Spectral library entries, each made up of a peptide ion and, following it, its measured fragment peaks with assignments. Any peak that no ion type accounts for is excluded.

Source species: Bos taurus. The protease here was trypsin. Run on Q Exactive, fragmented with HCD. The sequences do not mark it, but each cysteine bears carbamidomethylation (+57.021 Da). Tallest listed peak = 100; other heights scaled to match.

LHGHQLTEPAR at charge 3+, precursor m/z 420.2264
175.119 52 y1
251.150 33 b2
287.146 44 b5++
343.211 51 y3
445.234 34 b4
472.254 22 y4
573.299 100 b5
686.386 29 b6
Confidence in the match: 0.99